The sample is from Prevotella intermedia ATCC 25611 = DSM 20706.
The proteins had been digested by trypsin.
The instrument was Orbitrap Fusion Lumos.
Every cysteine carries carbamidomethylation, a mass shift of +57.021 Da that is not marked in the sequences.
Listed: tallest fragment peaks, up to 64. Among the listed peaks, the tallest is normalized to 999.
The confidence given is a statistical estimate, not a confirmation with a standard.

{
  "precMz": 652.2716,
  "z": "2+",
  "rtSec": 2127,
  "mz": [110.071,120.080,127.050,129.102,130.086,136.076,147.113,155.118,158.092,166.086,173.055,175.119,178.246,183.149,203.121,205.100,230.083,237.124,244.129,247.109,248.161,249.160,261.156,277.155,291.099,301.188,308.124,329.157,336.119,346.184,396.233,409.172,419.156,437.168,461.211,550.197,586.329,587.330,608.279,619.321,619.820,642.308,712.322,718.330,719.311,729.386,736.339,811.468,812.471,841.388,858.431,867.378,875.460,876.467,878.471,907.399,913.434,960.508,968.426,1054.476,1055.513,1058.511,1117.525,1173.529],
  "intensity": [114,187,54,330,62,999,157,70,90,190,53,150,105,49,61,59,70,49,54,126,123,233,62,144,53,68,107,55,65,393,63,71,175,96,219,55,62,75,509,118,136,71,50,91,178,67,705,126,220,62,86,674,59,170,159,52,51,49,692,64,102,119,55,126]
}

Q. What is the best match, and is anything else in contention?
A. N[Deamidated]GYTMQFDGNR
Estimated confidence: high, 99%

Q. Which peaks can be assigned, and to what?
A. 175.119 [y1]; 346.184 [y3]; 461.211 [y4]; 608.279 [y5]; 736.339 [y6]; 867.378 [y7]; 968.426 [y8]; 173.055 [b2]; 336.119 [b3]; 437.168 [b4]; 158.092 [y1-NH3]; 329.157 [y3-NH3]; 718.330 [y6-H2O]; 719.311 [y6-NH3]; 419.156 [b4-H2O]; 550.197 [b5-H2O]; 308.124 [a3]; 409.172 [a4]; 120.080 [imm F]; 136.076 [imm Y]